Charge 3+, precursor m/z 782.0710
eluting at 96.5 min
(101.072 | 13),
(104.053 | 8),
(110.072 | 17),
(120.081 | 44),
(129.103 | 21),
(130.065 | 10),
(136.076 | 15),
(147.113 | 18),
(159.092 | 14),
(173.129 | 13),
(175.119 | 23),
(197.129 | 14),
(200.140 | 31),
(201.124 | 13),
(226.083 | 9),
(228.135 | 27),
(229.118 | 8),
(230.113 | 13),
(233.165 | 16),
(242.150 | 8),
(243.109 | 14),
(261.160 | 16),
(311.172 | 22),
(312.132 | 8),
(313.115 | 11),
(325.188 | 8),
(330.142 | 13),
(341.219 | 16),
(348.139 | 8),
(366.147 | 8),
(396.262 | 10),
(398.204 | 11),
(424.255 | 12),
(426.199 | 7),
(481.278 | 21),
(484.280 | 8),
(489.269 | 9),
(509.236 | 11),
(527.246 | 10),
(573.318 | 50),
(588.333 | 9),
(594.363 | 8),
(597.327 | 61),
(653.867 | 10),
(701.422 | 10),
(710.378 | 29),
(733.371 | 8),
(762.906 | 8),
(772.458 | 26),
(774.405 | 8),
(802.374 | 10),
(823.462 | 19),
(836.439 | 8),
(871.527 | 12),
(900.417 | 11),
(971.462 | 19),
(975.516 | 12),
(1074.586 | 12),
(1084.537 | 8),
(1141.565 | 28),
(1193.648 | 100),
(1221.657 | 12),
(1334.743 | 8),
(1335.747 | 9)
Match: QNSLTQFMSIPSSVIHPAMVR via the M+1 peak
Match confidence: 0.90
Modified residues: none
Taxon: Homo sapiens
Observed mass: 2343.191 Da (M+1 peak)
Order not fixed by the main ion series: Q1-N2, L4-Q6, M8-S9, P11-V14, P17-V20
Interpreted peaks: 1193.648 = y11, 597.327 = y11^2+, 573.318 = y5, 120.081 = F immonium, 710.378 = y6, 175.119 = y1, 823.462 = y7, 110.072 = H immonium, 243.109 = b2, 201.124 = int. SL, 173.129 = int. SL-CO, 101.072 = a1, 330.142 = b3, 230.113 = int. TQ, 313.115 = b3-NH3, 527.246 = b5-NH3, 653.867 = y12^2+, 802.374 = b7-NH3, 226.083 = b2-NH3, 836.439 = y15^2+, 348.139 = int. FMS-H2O, 312.132 = b3-H2O, 484.280 = int. PSSVI, 104.053 = M immonium, 762.906 = y14^2+, 366.147 = int. FMS, 426.199 = b4-NH3

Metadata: The sample was obtained from Homo sapiens. Conditions of this sample: material: bladder tissue; method: LC-MS/MS, Q Exactive HF. The proteins underwent trypsin digestion. The technique used to fragment the peptides was HCD.